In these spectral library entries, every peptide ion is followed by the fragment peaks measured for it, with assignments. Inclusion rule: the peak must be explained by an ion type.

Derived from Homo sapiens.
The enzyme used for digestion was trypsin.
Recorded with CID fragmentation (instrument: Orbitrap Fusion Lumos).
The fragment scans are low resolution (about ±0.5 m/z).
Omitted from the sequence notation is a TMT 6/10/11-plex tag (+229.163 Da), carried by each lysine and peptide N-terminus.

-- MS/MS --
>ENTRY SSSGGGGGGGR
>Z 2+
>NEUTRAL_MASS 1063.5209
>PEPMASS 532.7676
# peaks
317.10 → 143 "b1"
329.00 → 117 "y4-NH3"
375.04 → 398 "y10²⁺"
376.08 → 480 "a2"
404.06 → 252 "b2"
460.06 → 333 "y6"
491.12 → 88 "b3"
523.71 → 999 "p-H2O²⁺"
605.16 → 161 "b5"
661.09 → 273 "y9"
719.16 → 183 "b7"
748.13 → 331 "y10"
776.27 → 244 "b8"
833.19 → 297 "b9"
890.40 → 223 "b10"
Estimated probability: 99%

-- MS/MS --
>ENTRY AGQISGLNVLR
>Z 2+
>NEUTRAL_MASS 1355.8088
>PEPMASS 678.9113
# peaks
271.15 → 58 "y2-NH3"
273.17 → 104 "a1"
288.24 → 40 "y2"
301.18 → 164 "b1"
358.11 → 105 "b2"
370.07 → 40 "y3-NH3"
458.08 → 119 "a3"
484.13 → 87 "y4-NH3"
486.12 → 478 "b3"
487.06 → 46 "b3 13C"
501.23 → 65 "y4"
571.20 → 128 "a4"
599.19 → 408 "b4"
600.32 → 59 "b4 13C"
668.28 → 81 "b5-H2O"
670.08 → 999 "p-H2O²⁺"
671.45 → 187 "y6"
686.26 → 122 "b5"
743.24 → 326 "b6"
744.25 → 68 "b6 13C"
758.33 → 464 "y7"
759.30 → 101 "y7 13C"
828.42 → 61 "a7"
856.37 → 258 "b7"
857.49 → 50 "b7 13C"
871.42 → 339 "y8"
872.47 → 44 "y8 13C"
970.42 → 365 "b8"
971.45 → 140 "b8 13C"
999.49 → 147 "y9"
1056.41 → 528 "y10"
1057.48 → 153 "y10 13C"
1069.46 → 361 "b9"
1070.54 → 78 "b9 13C"
1182.52 → 393 "b10"
1183.70 → 240 "b10 13C"
Estimated probability: 99%

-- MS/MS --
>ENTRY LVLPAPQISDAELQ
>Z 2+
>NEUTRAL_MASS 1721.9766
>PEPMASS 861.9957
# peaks
442.10 → 786 "b2"
555.23 → 999 "b3"
662.08 → 351 "y6"
723.35 → 793 "b5"
724.35 → 174 "b5 13C"
775.50 → 726 "y7"
982.28 → 261 "y9-H2O"
1000.33 → 602 "y9"
1061.41 → 651 "b8"
1062.40 → 324 "b8 13C"
1168.42 → 629 "y11"
1169.37 → 290 "y11 13C"
1281.41 → 665 "y12"
1282.48 → 234 "y12 13C"
1334.68 → 228 "b11"
1463.63 → 301 "b12"
1464.69 → 273 "b12 13C"
Estimated probability: 99%